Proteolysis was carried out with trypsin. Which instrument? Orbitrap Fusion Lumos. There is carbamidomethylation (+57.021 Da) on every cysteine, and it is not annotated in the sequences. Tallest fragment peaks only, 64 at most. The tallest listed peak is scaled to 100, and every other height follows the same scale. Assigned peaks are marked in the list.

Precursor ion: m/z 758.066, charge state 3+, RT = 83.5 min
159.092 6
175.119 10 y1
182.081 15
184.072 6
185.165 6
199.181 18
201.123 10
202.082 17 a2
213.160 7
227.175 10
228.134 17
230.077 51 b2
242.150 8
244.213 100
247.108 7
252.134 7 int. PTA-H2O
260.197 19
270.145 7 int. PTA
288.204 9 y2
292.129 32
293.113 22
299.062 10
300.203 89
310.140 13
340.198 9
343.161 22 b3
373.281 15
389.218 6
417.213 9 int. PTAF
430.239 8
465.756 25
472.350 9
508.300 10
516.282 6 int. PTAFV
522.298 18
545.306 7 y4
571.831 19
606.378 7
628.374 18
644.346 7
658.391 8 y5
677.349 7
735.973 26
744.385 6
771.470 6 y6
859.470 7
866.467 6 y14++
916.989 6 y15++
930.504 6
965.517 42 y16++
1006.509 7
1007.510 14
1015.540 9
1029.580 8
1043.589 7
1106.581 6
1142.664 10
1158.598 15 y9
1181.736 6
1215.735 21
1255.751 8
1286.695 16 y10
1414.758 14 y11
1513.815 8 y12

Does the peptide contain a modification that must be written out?
No modification to report.

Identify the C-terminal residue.
Residue: arginine (R).

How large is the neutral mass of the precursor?
2271.176 Da, where the mass equals 3 times (m/z − 1.00728).

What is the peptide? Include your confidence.
NDIPTAFVQKEEEIIQEIR
Estimated probability: 99%
Lower-ranked matches: none in contention

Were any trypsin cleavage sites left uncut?
1, after K10.

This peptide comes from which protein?
SGNH hydrolase-type esterase domain-containing protein (EHI_014200, C4LXQ8), residues 263 to 281.

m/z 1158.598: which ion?
m/z 1158.598 is due to y9, that is, the last 9 residues (EEEIIQEIR), charge 1+.

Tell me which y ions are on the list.
y1, y2, y4, y5, y6, y9, y10, y11, y12, y14, y15 and y16.